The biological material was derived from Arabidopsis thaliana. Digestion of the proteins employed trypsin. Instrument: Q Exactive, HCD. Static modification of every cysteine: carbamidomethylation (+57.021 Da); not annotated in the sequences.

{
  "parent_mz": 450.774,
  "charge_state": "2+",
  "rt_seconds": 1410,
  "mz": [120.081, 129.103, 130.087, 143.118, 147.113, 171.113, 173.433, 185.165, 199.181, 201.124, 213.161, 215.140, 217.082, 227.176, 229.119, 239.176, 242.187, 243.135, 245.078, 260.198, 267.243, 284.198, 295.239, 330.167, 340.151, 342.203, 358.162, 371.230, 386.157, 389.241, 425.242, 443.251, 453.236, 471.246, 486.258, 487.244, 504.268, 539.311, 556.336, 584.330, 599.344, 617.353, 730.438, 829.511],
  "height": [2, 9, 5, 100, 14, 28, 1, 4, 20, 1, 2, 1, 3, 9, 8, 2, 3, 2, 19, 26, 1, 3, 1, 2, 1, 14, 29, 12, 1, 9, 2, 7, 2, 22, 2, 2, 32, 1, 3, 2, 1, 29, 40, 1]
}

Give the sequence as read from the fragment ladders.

The precursor's neutral mass is 899.533 Da, given m/z 450.774 and charge 2+.

Starting from water plus a proton (19.018), the y series reads from the C-terminus:
y1 147.113: +128.095 = K
y2 260.198: +113.085 = L/I
y3 389.241: +129.043 = E
y4 504.268: +115.027 = D
y5 617.353: +113.085 = L/I
y6 730.438: +113.085 = L/I
y7 829.511: +99.073 = V
Step from the final y ion to the whole peptide (MH+): 71.03 = A

b series, read from the N-terminus, beginning at a proton (1.007):
b2 171.113: +170.106 = a gap that fits A + V, or G + L/I (order open)
b3 284.198: +113.085 = L/I

The matched peptide is AVLIDELK, calculated mass 899.533 Da. These steps cannot tell L from I.

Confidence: 0.99
Peaks accounted for: 143.118 a2, 730.438 y6, 504.268 y4, 617.353 y5, 358.162 internal-IDE, 171.113 b2, 260.198 y2, 471.246 internal-LIDE, 199.181 internal-LI-CO, 245.078 internal-DE, 342.203 internal-LID, 147.113 y1, 371.230 y3-H2O, 389.241 y3, 227.176 internal-LI, 129.103 y1-H2O, 229.119 internal-ID, 130.087 y1-NH3, 185.165 internal-VL-CO, 284.198 b3, 242.187 y2-H2O, 217.082 internal-DE-CO, 243.135 internal-EL, 487.244 y4-NH3, 486.258 y4-H2O, 213.161 internal-VL, 340.151 internal-IDE-H2O, 215.140 internal-EL-CO, 201.124 internal-ID-CO, 829.511 y7, 599.344 y5-H2O